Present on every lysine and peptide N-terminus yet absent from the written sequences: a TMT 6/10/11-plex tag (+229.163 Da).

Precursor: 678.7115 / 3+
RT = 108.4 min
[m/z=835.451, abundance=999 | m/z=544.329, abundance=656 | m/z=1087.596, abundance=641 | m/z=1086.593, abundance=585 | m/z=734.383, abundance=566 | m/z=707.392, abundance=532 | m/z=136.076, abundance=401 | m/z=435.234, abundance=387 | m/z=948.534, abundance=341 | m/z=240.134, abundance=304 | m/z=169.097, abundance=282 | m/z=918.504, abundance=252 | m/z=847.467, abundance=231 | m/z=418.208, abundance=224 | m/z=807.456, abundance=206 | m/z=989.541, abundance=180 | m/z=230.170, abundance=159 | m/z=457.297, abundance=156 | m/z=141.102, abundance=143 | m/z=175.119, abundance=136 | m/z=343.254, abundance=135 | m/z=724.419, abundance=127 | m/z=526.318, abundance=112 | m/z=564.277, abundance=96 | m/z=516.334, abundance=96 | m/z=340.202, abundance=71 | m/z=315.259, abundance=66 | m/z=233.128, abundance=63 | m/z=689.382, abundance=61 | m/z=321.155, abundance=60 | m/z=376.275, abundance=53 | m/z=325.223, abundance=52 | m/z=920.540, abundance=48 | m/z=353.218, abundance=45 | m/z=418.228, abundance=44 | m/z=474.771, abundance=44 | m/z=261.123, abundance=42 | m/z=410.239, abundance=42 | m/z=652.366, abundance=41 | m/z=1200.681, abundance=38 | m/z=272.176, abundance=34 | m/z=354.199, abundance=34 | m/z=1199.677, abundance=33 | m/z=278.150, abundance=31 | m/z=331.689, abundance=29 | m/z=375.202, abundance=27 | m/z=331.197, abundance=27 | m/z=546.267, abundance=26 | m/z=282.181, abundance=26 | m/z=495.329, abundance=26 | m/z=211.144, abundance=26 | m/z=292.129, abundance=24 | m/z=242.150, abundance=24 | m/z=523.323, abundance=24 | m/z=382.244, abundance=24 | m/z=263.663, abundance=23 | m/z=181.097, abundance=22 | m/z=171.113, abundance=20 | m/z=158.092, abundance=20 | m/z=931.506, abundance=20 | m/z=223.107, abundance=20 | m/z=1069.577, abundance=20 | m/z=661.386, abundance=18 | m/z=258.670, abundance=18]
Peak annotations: 835.451 [b5], 544.329 [b3], 1087.596 [y10 13C], 1086.593 [y10], 734.383 [y6], 707.392 [b4], 136.076 [imm(Y)], 435.234 [y3], 948.534 [b6], 240.134 [int PAA], 169.097 [int PA], 918.504 [y8], 847.467 [y7], 418.208 [y3-17], 807.456 [a5], 989.541 [y9], 230.170 [intact tag], 457.297 [b2], 141.102 [int PA-28], 175.119 [y1], 343.254 [b1], 526.318 [b3-18], 564.277 [y4], 516.334 [a3], 315.259 [a1], 233.128 [int PY-28], 689.382 [b4-18], 321.155 [y2-17], 920.540 [a6], 353.218 [int LPAA], 261.123 [int PY], 410.239 [int QLPA], 1200.681 [y11 13C], 1199.677 [y11], 546.267 [y4-18], 282.181 [int LPA], 211.144 [int LP], 292.129 [int YQ], 242.150 [int QL], 523.323 [int PAALGL], 171.113 [int LG], 158.092 [y1-17], 931.506 [b6-17]
Likeliest peptide: INSYQLPAALGLEPYR (confidence 99%)
PTMs: only the fixed ones
Molecular formula: C91[13C]4H149N22[15N]O26
Theoretical neutral mass: 2033.1149 Da
Precursor error: -1.1 ppm
Matched intensity: 92%
Cleavages seen: 13 of 15
Measured neutral mass: 2033.113 Da

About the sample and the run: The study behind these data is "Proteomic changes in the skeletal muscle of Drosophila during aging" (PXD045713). The sample originates from Drosophila melanogaster. Experimental condition: run type: fraction series; strain: w1118; material: thorax (skeletal muscle), male; mixed conditions: age 1 week and 8 weeks; fraction: 6. Digested with trypsin. The instrument in this experiment was Orbitrap Fusion; ions were fragmented by HCD.